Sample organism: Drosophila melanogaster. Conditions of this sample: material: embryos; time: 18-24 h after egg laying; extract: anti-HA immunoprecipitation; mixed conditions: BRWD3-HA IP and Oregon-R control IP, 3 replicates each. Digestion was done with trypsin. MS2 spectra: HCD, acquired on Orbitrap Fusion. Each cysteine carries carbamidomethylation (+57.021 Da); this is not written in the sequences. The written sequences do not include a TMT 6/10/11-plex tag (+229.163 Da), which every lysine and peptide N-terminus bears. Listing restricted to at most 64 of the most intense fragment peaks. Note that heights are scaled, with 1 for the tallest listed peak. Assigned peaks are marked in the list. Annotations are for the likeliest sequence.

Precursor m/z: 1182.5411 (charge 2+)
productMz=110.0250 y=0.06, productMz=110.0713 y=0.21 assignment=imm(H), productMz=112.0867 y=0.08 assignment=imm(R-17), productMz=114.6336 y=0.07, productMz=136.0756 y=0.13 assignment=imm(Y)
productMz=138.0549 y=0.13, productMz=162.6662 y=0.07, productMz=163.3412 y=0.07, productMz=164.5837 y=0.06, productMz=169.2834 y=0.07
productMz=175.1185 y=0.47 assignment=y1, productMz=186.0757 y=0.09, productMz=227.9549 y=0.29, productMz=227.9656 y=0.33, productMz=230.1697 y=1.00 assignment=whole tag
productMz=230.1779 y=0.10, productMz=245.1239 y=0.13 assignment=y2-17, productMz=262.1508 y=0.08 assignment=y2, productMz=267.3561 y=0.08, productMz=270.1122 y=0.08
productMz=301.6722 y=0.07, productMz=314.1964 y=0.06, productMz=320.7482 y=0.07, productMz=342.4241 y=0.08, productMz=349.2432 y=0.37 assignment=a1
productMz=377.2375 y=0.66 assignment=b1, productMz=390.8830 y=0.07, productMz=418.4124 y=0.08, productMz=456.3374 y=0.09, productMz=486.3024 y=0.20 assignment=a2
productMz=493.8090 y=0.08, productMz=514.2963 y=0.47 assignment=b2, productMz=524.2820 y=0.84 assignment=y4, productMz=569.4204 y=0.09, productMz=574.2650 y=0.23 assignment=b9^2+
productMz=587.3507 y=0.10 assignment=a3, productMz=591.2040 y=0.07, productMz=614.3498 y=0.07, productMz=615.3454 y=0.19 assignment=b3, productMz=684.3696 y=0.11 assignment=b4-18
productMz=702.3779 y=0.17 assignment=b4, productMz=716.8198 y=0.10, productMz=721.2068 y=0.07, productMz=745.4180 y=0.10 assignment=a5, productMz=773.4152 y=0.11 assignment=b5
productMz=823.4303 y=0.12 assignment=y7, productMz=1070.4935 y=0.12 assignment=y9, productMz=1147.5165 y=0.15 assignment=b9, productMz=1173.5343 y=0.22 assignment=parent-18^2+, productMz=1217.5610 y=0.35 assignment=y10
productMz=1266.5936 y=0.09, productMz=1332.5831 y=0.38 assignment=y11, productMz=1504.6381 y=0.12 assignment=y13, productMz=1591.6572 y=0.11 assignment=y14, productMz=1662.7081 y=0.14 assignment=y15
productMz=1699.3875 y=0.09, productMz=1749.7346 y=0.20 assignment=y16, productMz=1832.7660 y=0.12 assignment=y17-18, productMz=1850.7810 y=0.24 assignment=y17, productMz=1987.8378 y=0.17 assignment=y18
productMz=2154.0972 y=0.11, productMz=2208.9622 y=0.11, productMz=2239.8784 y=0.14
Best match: FHTSASGDDFCSLADYVSR (0.99)
PTMs: only the fixed ones
Monoisotopic mass: 2363.0691 Da
Error: -0.6 ppm
Explained intensity: 72%
Cleavages seen: 13 of 18
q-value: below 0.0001
Source protein: Heat shock protein 83 (Hsp83, P02828)
Protein positions: 450-468
Order taken from the database: G7-D8, C11-S12, L13-D15, Y16-V17